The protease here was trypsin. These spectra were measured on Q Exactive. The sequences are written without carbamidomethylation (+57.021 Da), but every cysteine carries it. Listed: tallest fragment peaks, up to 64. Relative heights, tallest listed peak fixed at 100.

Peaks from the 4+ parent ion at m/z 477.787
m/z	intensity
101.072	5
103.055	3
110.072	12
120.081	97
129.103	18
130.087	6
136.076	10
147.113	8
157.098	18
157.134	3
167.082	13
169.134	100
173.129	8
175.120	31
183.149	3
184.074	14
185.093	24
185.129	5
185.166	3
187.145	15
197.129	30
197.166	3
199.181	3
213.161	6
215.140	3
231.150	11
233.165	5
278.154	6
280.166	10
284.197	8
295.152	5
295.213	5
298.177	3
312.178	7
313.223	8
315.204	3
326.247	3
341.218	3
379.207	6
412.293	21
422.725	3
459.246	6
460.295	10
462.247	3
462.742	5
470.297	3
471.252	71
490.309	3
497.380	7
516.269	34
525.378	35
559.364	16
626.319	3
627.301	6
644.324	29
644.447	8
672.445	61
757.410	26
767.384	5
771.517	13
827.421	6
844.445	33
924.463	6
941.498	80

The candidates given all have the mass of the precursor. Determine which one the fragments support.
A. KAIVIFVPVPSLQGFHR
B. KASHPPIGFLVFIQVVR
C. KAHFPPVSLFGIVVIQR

A, sequence KAIVIFVPVPSLQGFHR.

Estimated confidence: very strong
Fragment annotation:
- 175.120: y1+ +R
- 312.178: y2+ +H
- 459.246: y3+ +F
- 516.269: y4+ +G
- 644.324: y5+ +Q
- 757.410: y6+ +L
- 379.207: y6++
- 844.445: y7+ +S
- 422.725: y7++
- 941.498: y8+ +P
- 471.252: y8++
- 313.223: b3+ +KAI
- 412.293: b4+ +V
- 525.378: b5+ +I
- 672.445: b6+ +F
- 771.517: b7+ +V
- 295.152: y2-NH3+
- 627.301: y5-NH3+
- 827.421: y7-NH3+
- 924.463: y8-NH3+
- 462.247: y8-H2O++
- 462.742: y8-NH3++
- 295.213: b3-H2O+
- 497.380: a5+
- 644.447: a6+
- 157.098: int. PS-CO
- 157.134: int. AI-CO
- 167.082: int. PS-H2O
- 169.134: int. VP-CO
- 185.093: int. PS
- 185.129: int. AI
- 185.166: int. IV-CO
- 197.129: int. VP
- 213.161: int. IV
- 280.166: int. PSL-H2O
- 284.197: int. AIV
- 298.177: int. PSL
- 326.247: int. IVI
- 101.072: imm(Q)
- 110.072: imm(H)
- 120.081: imm(F)